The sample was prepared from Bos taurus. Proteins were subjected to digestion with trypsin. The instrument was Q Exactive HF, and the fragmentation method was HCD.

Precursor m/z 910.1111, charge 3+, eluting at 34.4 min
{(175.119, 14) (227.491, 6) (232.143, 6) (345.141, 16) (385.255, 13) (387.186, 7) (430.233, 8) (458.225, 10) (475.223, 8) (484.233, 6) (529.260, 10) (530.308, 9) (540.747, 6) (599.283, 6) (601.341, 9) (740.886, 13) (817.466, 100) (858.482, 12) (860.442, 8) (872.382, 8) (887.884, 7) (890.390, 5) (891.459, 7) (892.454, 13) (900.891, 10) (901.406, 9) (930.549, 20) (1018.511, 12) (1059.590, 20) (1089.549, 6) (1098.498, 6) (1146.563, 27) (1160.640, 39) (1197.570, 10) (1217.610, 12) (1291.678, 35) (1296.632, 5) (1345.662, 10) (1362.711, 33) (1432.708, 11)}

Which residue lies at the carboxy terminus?
Arginine, symbol R.

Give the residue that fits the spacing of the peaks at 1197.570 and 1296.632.
Measured gap 99.062 versus residue mass 99.068: a match to valine (V).

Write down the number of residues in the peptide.
Residue count: 29.

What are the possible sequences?
1) GHITAGSNQTMVVSGAAGAC[+57.0215]GSLAGQIGR [99%]

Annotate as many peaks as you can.
175.12 = y1, 232.14 = y2, 530.31 = y5, 601.34 = y6, 858.48 = y9, 1018.51 = y10, 1089.55 = y11, 1146.56 = y12, 1217.61 = y13, 1345.66 = y15, 1432.71 = y16, 484.23 = b10++, 1098.50 = b11, 1197.57 = b12, 599.28 = b12++, 1296.63 = b13, 475.22 = b10-H2O++, 540.75 = b11-H2O++
Likely also present: AASDIAMTELPPTHPIR [z=2] - 345.14 = b4, 385.26 = y3, 458.23 = b5, 529.26 = b6, 817.47 = y7, 890.39 = b9, 930.55 = y8, 1059.59 = y9, 1160.64 = y10, 1291.68 = y11